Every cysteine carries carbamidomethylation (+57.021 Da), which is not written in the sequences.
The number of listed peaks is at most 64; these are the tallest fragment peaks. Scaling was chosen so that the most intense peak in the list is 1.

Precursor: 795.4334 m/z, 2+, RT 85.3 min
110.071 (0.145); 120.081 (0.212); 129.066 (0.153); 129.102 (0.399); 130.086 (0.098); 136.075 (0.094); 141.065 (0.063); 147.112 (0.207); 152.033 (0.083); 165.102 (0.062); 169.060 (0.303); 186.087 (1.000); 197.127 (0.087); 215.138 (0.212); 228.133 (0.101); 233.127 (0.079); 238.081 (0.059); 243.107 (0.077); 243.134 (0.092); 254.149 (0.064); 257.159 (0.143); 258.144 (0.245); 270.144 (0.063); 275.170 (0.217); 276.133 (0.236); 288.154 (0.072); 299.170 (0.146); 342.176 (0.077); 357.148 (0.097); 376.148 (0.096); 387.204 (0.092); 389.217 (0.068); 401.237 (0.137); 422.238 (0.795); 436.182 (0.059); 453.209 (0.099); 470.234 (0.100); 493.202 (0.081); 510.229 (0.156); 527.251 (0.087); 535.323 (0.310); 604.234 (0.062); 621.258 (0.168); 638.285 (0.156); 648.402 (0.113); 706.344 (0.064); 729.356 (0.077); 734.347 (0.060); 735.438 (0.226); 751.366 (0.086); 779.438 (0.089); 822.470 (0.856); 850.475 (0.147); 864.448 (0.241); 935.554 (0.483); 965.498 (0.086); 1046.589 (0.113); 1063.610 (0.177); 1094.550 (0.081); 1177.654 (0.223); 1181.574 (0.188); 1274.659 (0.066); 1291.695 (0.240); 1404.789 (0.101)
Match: GQLNNQISSLIFQK 99%
Theoretical neutral mass: 1588.8573 Da
Share of listed intensity explained: 74%
Organism: Streptococcus mutans
Observed mass: 1588.852 Da
Stretches of unproven order: G1-Q2
Matched peaks:
110.071 (0.145) <unknown>; 120.081 (0.212) <F immonium>; 129.066 (0.153) <unknown>; 129.102 (0.399) <y1-18>; 130.086 (0.098) <y1-17>; 136.075 (0.094) <unknown>; 141.065 (0.063) <unknown>; 147.112 (0.207) <y1>; 152.033 (0.083) <unknown>; 165.102 (0.062) <unknown>; 169.060 (0.303) <b2-17>; 186.087 (1.000) <b2>; 197.127 (0.087) <unknown>; 215.138 (0.212) <unknown>; 228.133 (0.101) <internal LN>; 233.127 (0.079) <unknown>; 238.081 (0.059) <unknown>; 243.107 (0.077) <internal NQ>; 243.134 (0.092) <unknown>; 254.149 (0.064) <unknown>; 257.159 (0.143) <y2-18>; 258.144 (0.245) <y2-17>; 270.144 (0.063) <internal ISS-18>; 275.170 (0.217) <y2>; 276.133 (0.236) <internal FQ>; 288.154 (0.072) <internal ISS>; 299.170 (0.146) <b3>; 342.176 (0.077) <internal LNN>; 357.148 (0.097) <internal NNQ>; 376.148 (0.096) <unknown>; 387.204 (0.092) <unknown>; 389.217 (0.068) <internal IFQ>; 401.237 (0.137) <internal ISSL>; 422.238 (0.795) <y3>; 436.182 (0.059) <unknown>; 453.209 (0.099) <unknown>; 470.234 (0.100) <internal QLNN>; 493.202 (0.081) <unknown>; 510.229 (0.156) <b5-17>; 527.251 (0.087) <b5>; 535.323 (0.310) <y4>; 604.234 (0.062) <unknown>; 621.258 (0.168) <unknown>; 638.285 (0.156) <b6-17>; 648.402 (0.113) <y5>; 706.344 (0.064) <unknown>; 729.356 (0.077) <unknown>; 734.347 (0.060) <unknown>; 735.438 (0.226) <y6>; 751.366 (0.086) <b7-17>; 779.438 (0.089) <unknown>; 822.470 (0.856) <y7>; 850.475 (0.147) <unknown>; 864.448 (0.241) <unknown>; 935.554 (0.483) <y8>; 965.498 (0.086) <unknown>; 1046.589 (0.113) <y9-17>; 1063.610 (0.177) <y9>; 1094.550 (0.081) <unknown>; 1177.654 (0.223) <y10>; 1181.574 (0.188) <unknown>; 1274.659 (0.066) <y11-17>; 1291.695 (0.240) <y11>; 1404.789 (0.101) <y12>
Looks chimeric with: EIFKNDPYKLELIEEHSEDAGGLTIYR (4+, m/z 795.65): 243.13 is b2; 779.44 is y7; 850.48 is y8; 965.50 is y9; 1094.55 is y10; 1181.57 is y11

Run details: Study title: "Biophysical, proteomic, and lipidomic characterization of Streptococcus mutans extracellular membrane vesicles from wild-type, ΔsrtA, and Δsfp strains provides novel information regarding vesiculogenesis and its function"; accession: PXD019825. The sample originates from Streptococcus mutans serotype C. Recorded for this sample: material: cytoplasmic membrane; medium: Terleckyj defined medium; genotype: wild type. The protease used was trypsin. The mass spectrometer was Q Exactive HF.